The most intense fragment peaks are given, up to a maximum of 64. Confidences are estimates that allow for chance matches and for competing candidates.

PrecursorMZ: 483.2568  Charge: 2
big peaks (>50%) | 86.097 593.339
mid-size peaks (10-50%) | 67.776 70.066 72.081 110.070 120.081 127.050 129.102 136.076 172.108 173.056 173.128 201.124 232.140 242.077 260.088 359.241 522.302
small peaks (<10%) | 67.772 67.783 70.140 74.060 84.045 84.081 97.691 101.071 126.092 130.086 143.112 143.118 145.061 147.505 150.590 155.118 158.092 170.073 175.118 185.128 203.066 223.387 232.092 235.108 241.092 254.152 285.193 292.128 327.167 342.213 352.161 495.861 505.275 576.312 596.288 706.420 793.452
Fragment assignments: y3 +GLR(me) at 359.241, y4 +Y at 522.302, y5 +A at 593.339, y6 +L at 706.420, y7 +S at 793.452, b2 +GD at 173.056, b3 +S at 260.088, y1-NH3 at 172.108, y2-NH3 at 285.193, y3-NH3 at 342.213, y4-NH3 at 505.275, y5-NH3 at 576.312, b3-H2O at 242.077, a2 at 145.061, a3 at 232.092, SL-CO internal at 173.128, LA internal at 185.128, SL internal at 201.124, DS internal at 203.066, AY internal at 235.108, AYG internal at 292.128, Imm-L/I at 86.097, Imm-Y at 136.076
ID: GDSLAYGLR(me)
Posterior probability: 35%
Lower-ranked matches: none found
Neutral mass: 964.499 Da

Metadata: Derived from Rattus rattus. Exploratory bottom-up proteomics of rat limb bones to see how post-mortem conditions affect bone protein decay over short forensic timescales. Whole carcasses and excised fleshed limbs were exposed on a plastic surface, and defleshed bones were buried in soil. Samples were retrieved at intervals over 28 weeks, with 0-week controls. The sample: material: limb bone; extract: acid-insoluble guanidine hydrochloride extract. The digestion used trypsin. The measurements were made on Q Exactive HF.